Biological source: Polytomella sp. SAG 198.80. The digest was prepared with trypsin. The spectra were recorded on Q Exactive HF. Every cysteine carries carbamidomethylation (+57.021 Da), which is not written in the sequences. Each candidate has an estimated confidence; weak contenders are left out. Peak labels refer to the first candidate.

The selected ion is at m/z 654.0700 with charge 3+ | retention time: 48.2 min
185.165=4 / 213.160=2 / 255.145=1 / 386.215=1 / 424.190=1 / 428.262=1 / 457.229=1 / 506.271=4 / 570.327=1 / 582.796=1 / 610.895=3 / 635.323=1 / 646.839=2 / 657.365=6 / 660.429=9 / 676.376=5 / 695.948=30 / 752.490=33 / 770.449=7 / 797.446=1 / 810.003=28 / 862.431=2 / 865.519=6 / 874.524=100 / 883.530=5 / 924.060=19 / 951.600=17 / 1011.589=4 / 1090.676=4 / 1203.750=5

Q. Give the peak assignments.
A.
428.262: y4
951.600: y9
610.895: y11²⁺ +LR
660.429: y12²⁺ +V
695.948: y13²⁺ +A
752.490: y14²⁺ +I
810.003: y15²⁺ +D
874.524: y16²⁺ +E
924.060: y17²⁺ +V
213.160: b2 +LV
457.229: b4 +ED
255.145: y2-NH3
1090.676: y10-NH3
1203.750: y11-NH3
865.519: y16-H2O²⁺
185.165: a2

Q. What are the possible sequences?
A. {"LVEDIAVLRPTVLIGVPR": "high"}